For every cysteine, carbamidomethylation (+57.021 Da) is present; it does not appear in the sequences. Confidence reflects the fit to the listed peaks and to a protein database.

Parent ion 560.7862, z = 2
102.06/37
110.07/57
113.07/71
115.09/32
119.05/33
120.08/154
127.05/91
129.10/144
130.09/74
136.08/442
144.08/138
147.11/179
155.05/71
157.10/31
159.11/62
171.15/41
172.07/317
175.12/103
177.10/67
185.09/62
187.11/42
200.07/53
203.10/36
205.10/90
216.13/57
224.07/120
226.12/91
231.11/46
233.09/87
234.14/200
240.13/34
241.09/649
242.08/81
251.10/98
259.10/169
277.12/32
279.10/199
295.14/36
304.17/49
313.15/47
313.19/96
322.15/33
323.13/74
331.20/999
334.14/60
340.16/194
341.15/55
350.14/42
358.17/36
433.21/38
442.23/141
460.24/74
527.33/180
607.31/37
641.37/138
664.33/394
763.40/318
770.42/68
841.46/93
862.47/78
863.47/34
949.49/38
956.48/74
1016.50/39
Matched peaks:
| m/z | ion |
|---|---|
| 147.11 | y1 |
| 234.14 | y2 |
| 331.20 | y3 |
| 460.24 | y4 |
| 607.31 | y5 |
| 664.33 | y6 |
| 763.40 | y7 |
| 862.47 | y8 |
| 172.07 | b2 |
| 259.10 | b3 |
| 358.17 | b4 |
| 129.10 | y1-H2O |
| 130.09 | y1-NH3 |
| 216.13 | y2-H2O |
| 313.19 | y3-H2O |
| 442.23 | y4-H2O |
| 155.05 | b2-NH3 |
| 241.09 | b3-H2O |
| 242.08 | b3-NH3 |
| 340.16 | b4-H2O |
| 341.15 | b4-NH3 |
| 144.08 | a2 |
| 231.11 | a3 |
| 157.10 | internal-VG |
| 159.11 | internal-SV-CO |
| 177.10 | internal-GF-CO |
| 185.09 | internal-PS |
| 187.11 | internal-SV |
| 205.10 | internal-GF |
| 277.12 | internal-FE |
| 304.17 | internal-VGF |
| 334.14 | internal-GFE |
| 433.21 | internal-VGFE |
| 102.06 | imm. E |
| 120.08 | imm. F |
Interpretation: NGSVVGFEPSK
Confidence in the match: very high, 99%
Runners-up: none
Error: +1.6 ppm | Intensity explained: 68% | Protein match: Ribonucleoside-diphosphate reductase (L490_4198, A0ABR4RHX3) | Residues: 39-49 | Residues whose order the peaks leave open: N1-G2
Likely also present: YDAENPAALR/2 at m/z 560.28, with y1 175.12, b2 279.10, b3 350.14, y5 527.33, y6 641.37, y8 841.46, y9 956.48

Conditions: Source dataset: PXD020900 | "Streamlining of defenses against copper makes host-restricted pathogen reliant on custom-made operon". Origin (species): Bordetella bronchiseptica. Experimental condition: material: cells; medium: Stainer-Scholte medium. The protease used was trypsin. The mass spectrometer was Q Exactive.